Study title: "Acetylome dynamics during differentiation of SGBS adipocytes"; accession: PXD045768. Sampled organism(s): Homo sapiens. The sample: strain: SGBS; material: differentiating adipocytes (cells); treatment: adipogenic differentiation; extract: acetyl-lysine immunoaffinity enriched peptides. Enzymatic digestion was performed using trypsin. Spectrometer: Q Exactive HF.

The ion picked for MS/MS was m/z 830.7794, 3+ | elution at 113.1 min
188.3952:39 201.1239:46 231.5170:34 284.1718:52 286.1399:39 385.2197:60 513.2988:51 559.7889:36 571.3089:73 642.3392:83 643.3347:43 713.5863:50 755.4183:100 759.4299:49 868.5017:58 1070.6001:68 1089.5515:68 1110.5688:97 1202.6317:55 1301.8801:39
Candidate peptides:
- KVDAVFVGTGDLFAAMLLAWTHK (prob. 99%)
Modified residues: none
Calculated monoisotopic mass: 2489.3141 Da
Explained intensity: 70%
Backbone bonds with an ion: 11 of 22
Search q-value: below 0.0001
Source protein: Pyridoxal kinase (PDXK, O00764)
Protein positions: 225-247
Protein's organism: Homo sapiens
Order taken from the database: K1-V5, F6-V7, G8-D11, F13-A14, A15-M16, H22-K23
Peak assignments: 284.17 -> y2; 286.14 -> VDA internal; 385.22 -> y3; 513.30 -> b5; 571.31 -> y4; 642.34 -> y5; 643.33 -> b6-NH3; 755.42 -> y6; 759.43 -> b7; 868.50 -> y7; 1070.60 -> y9; 1089.55 -> b11; 1202.63 -> b12